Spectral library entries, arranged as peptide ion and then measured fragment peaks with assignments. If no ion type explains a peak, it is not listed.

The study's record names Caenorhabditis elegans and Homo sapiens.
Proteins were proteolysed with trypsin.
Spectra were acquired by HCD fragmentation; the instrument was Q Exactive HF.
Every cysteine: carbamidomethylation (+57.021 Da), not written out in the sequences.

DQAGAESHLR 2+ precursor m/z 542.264
84.045 10 imm E-18
86.097 24 imm L/I
88.040 16 a1
101.072 11 imm Q
102.056 10 imm E
110.072 26 imm H
129.066 15 AG internal
175.119 34 y1
216.099 11 a2
226.082 14 b2-18
227.066 30 b2-17
244.093 100 b2
315.131 12 b3
385.200 11 y7^2
476.235 12 y9-17^2
512.294 30 y4
641.339 24 y5
712.370 19 y6
769.396 72 y7
840.434 77 y8
Confidence in the match: confident

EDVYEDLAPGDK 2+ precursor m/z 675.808
129.102 19 y1-18
130.087 12 y1-17
136.076 44 imm Y
147.113 20 y1
217.082 8 a2
227.066 19 b2-18
245.077 48 b2
270.108 9 PGD internal
293.113 7 YE internal
319.161 8 y3
344.145 11 b3
398.203 7 y4-18
408.140 11 YED internal
416.214 100 y4
487.251 17 y5
600.334 7 y6
715.369 13 y7
844.404 14 y8
1007.475 18 y9
Confidence in the match: confident

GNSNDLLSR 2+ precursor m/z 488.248
86.097 100 imm L/I
87.056 17 imm N
88.040 11 imm D
155.046 27 b2-17
158.092 26 y1-17
172.072 51 b2
175.119 85 y1
201.124 13 LS internal
202.082 13 NS internal
262.151 55 y2
375.236 67 y3
603.348 35 y5
717.393 27 y6
804.426 40 y7
Confidence in the match: confident

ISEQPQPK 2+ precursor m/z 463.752
70.066 13 imm P
84.045 6 imm E-18
84.081 13 imm K-17
86.097 100 imm L/I
101.071 15 imm Q
102.056 8 imm E
129.102 17 y1-18
130.087 10 y1-17
147.113 18 y1
173.129 28 a2
183.113 5 b2-18
189.087 4 SE-28 internal
198.124 4 QP-28 internal
201.123 17 b2
217.082 6 SE internal
226.119 22 QP internal
226.156 5 y2-18
240.098 4 EQ-18 internal
244.166 33 y2
258.109 3 EQ internal
312.155 3 b3-18
345.140 6 SEQ internal
469.277 22 y4
580.311 6 y5-17
726.381 5 y6
813.412 17 y7
Confidence in the match: confident